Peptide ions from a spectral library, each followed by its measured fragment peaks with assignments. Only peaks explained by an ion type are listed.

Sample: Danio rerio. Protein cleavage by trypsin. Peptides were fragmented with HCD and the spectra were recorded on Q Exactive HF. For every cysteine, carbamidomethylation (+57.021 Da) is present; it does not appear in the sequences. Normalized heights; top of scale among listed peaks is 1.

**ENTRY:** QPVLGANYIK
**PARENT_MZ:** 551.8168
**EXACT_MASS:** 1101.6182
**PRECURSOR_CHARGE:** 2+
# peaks
147.113[0.255] "y1"
208.108[0.194] "b2-H2O"
209.092[0.198] "b2-NH3"
226.118[0.096] "b2"
260.197[0.150] "y2"
308.162[0.082] "b3-NH3"
542.811[0.975] "p-H2O++"
608.344[0.121] "y5"
662.361[0.270] "b7-H2O"
665.361[1.000] "y6"
778.450[0.391] "y7"
825.430[0.424] "b8-H2O"
826.422[0.195] "b8-NH3"
877.518[0.312] "y8"
938.505[0.122] "b9-H2O"
P(correct): 99%

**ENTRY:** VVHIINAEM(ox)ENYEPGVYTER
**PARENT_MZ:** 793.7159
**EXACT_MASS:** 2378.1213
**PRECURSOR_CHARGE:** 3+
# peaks
336.204[0.098] "b3"
411.211[0.357] "y7++"
449.285[0.174] "b4"
562.376[0.092] "b5"
568.275[0.130] "y4"
724.369[0.076] "y6"
747.450[0.106] "b7"
804.386[0.076] "y7-NH3"
821.415[1.000] "y7"
876.487[0.140] "b8"
950.455[0.274] "y8"
1113.530[0.111] "y9"
P(correct): 99%

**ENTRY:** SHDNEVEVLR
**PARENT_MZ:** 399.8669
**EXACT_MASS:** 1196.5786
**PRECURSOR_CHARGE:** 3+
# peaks
158.092[0.246] "y1-NH3"
175.119[0.751] "y1"
225.099[0.153] "b2"
340.122[0.164] "b3"
387.270[0.336] "y3"
454.166[0.239] "b4"
498.304[0.183] "y4-H2O"
516.316[1.000] "y4"
583.215[0.814] "b5"
P(correct): 99%

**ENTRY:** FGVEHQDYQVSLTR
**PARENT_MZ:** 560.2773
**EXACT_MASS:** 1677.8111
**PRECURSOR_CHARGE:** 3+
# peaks
175.120[0.257] "y1"
205.098[0.205] "b2"
389.249[0.312] "y3"
476.283[1.000] "y4"
575.351[0.897] "y5"
703.418[0.222] "y6"
766.385[0.211] "y13++"
976.423[0.235] "b8"
1104.481[0.269] "b9"
P(correct): 99%